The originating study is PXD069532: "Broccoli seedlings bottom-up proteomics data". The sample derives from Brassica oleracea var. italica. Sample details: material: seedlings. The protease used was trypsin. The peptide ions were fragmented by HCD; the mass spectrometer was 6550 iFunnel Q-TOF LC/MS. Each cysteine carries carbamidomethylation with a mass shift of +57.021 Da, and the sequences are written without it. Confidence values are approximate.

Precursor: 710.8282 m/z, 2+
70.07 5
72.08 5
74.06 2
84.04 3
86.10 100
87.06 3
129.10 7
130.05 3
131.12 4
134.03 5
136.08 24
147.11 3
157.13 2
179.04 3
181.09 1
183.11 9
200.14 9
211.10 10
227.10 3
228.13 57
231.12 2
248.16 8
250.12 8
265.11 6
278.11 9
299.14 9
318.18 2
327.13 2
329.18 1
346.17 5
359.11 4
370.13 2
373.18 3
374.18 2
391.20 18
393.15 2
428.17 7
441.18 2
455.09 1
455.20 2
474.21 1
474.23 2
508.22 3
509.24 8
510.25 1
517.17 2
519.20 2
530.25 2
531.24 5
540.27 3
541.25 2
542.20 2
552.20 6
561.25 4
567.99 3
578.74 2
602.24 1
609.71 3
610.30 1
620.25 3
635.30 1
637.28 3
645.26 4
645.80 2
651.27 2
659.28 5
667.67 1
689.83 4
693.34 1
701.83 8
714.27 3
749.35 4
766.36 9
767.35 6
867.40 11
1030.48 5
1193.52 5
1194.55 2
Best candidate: LNYYTPEYETK (99%)
Modifications: none
Monoisotopic mass: 1419.6558 Da
Mass error: -9.8 ppm
Share of listed intensity explained: 64%
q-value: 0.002
Residues the ladder does not order: L1-N2, P6-E7, Y8-E9, T10-K11
Fragment matches:
immonium P	70.07
immonium T	74.06
immonium E-H2O	84.04
immonium L/I	86.10
immonium N	87.06
y1-H2O	129.10
immonium Y	136.08
a2	200.14
b2-NH3	211.10
internal PE	227.10
b2	228.13
y2	248.16
internal NY-CO	250.12
internal NY	278.11
internal YY	327.13
b3-H2O	373.18
b3	391.20
internal NYY	441.18
y4	540.27
internal PEYET	620.25
parent-H2O^2	701.83
y6	766.36
y7	867.40
y8	1030.48
y9	1193.52